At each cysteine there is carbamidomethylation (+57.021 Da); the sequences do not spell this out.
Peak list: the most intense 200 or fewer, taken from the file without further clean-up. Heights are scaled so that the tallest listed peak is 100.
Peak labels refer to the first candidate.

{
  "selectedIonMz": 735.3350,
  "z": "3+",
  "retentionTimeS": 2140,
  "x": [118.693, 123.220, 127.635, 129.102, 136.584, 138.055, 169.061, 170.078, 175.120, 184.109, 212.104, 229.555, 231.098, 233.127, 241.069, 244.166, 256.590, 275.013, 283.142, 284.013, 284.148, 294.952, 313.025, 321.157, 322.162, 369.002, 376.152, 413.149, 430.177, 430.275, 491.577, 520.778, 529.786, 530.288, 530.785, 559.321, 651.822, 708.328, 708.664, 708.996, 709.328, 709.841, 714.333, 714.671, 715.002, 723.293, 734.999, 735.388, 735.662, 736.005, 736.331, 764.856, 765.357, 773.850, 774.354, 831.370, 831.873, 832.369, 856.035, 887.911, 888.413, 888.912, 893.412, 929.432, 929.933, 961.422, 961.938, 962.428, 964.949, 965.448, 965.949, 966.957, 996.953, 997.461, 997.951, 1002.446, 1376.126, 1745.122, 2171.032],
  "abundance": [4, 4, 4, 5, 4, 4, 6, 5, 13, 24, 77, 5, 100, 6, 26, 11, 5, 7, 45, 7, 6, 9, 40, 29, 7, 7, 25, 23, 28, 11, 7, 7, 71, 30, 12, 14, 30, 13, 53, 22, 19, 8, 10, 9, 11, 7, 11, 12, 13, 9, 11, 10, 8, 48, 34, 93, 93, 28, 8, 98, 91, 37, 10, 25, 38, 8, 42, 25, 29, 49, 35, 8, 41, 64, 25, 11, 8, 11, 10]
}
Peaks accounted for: 175.12 (y_1) | 430.28 (y_4) | 559.32 (y_5) | 529.79 (y_9 2+) | 651.82 (y_11 2+) | 773.85 (y_13 2+) | 831.37 (y_14 2+) | 887.91 (y_15 2+) | 430.18 (b_4) | 520.78 (y_9-H2O 2+) | 764.86 (y_13-H2O 2+) | 413.15 (b_4-NH3) | 530.29 (y_9 2+ isotope) | 530.79 (y_9 2+ 2nd isotope) | 765.36 (y_13-H2O 2+ isotope) | 774.35 (y_13 2+ isotope) | 831.87 (y_14 2+ isotope) | 832.37 (y_14 2+ 2nd isotope) | 888.41 (y_15 2+ isotope) | 888.91 (y_15 2+ 2nd isotope)
Candidates, best first: {"[+42.0106]-ANAMLDEDEDERVDEAALR": "90%"}
Modified residues: acetylation on the N-terminus | Molecular formula: C88H142N26O38S | Precursor mass error: +6.0 ppm | Cleavages seen: 8 of 18 | Neutral mass: 2202.983 Da | Order not fixed by the main ion series: A1-M4, E7-D8, E9-D10, E11-D14, A16-L18

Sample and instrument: Sample source (organism): Homo sapiens. Proteins were subjected to digestion with trypsin. Fragmentation type: HCD.